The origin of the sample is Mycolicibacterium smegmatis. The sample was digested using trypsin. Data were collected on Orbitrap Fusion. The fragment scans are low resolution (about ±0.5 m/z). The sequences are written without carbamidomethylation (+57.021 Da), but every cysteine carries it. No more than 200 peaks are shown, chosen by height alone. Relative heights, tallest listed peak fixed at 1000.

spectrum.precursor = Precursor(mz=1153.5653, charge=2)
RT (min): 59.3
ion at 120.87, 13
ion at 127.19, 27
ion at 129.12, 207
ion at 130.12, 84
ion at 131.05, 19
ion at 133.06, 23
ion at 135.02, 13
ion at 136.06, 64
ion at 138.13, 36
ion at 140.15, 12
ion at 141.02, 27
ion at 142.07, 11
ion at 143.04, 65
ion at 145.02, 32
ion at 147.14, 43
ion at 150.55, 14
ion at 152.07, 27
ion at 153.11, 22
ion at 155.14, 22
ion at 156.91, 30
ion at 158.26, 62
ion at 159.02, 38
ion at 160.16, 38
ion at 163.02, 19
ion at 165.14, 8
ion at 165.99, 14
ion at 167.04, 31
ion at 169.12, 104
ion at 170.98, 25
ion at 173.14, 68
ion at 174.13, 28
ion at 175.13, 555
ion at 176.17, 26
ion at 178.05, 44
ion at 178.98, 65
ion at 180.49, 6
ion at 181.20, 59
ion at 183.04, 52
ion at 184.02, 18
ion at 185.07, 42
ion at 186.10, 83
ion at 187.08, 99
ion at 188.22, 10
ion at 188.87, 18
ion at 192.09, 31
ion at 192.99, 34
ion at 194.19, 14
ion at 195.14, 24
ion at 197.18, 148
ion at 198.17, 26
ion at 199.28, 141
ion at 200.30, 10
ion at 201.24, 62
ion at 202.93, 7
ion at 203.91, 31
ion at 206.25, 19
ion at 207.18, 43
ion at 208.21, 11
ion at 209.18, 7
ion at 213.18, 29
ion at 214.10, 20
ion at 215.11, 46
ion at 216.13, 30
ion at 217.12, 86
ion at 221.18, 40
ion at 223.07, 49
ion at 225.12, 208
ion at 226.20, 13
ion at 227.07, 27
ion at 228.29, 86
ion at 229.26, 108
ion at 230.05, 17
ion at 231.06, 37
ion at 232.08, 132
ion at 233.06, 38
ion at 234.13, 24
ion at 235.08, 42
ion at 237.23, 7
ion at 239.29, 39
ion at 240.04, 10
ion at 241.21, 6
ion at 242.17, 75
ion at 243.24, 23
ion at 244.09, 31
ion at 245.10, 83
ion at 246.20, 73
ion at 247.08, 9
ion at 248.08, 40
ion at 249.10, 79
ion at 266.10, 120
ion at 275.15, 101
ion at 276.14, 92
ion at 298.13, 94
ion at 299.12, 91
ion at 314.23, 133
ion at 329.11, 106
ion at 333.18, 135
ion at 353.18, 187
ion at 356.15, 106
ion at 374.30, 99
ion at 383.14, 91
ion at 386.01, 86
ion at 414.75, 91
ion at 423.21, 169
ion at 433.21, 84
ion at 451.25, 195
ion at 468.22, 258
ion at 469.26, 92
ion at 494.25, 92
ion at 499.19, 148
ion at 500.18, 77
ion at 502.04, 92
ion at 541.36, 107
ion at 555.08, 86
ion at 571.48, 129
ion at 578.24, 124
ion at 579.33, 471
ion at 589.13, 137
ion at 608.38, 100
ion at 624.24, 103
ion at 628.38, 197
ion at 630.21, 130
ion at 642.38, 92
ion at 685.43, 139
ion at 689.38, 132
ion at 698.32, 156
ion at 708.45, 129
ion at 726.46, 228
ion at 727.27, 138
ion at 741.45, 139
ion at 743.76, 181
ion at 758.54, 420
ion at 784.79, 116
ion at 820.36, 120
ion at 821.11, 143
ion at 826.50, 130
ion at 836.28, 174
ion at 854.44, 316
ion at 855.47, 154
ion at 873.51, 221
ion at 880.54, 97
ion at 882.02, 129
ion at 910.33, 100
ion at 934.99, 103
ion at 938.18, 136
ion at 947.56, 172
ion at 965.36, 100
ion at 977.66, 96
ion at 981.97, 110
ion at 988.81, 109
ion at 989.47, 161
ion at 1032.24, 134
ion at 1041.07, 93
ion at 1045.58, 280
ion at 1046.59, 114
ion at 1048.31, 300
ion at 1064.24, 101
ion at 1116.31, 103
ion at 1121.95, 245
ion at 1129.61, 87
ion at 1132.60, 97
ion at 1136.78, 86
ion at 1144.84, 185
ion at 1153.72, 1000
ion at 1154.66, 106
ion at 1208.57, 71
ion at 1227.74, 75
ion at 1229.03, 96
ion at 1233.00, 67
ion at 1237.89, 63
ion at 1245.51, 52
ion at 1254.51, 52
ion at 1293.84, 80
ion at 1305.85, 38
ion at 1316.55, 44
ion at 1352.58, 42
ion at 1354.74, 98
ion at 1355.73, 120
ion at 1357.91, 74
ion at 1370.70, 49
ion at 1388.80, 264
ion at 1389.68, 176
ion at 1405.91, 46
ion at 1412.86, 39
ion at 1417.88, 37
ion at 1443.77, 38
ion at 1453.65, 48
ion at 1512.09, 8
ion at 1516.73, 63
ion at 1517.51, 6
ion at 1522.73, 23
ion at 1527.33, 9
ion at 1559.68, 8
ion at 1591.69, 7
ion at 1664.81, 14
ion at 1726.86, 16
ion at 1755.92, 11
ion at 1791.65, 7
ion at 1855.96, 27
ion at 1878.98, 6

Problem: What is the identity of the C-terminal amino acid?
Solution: R, arginine.

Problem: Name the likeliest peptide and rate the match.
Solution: ILSHQFGAPM[Oxidation]YGDDVATLQAR - 99%

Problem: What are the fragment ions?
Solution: 136.06: Imm-Y; 175.13: y1+; 199.28: a2+; 227.07: b2+; 246.20: y2+; 314.23: b3+; 356.15: y3-H2O+; 374.30: y3+; 433.21: b4-H2O+; 451.25: b4+; 579.33: b5+; 642.38: y6-NH3+; 698.32: a6+; 726.46: b6+; 727.27: b6+ iso1; 741.45: y7-NH3+; 758.54: y7+; 826.50: a8+; 854.44: b8+; 873.51: y8+; 1045.58: y10+; 1046.59: y10+ iso1; 1144.84: p-H2O++; 1208.57: y11+; 1355.73: y12+; 1855.96: y17+

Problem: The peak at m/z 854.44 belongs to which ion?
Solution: Ion: b8+. m/z: 854.44. Corresponds to the first 8 residues (ILSHQFGA), charge 1+.

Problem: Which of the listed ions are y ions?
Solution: y1, y2, y3, y7, y8, y10, y11, y12 and y17.

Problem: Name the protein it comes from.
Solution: MurNAc-LAA domain-containing protein (MSMEI_6744, I7FPF9), residues 96 to 116 (shared; other genes: 1).

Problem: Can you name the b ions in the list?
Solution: b2, b3, b4, b5, b6 and b8.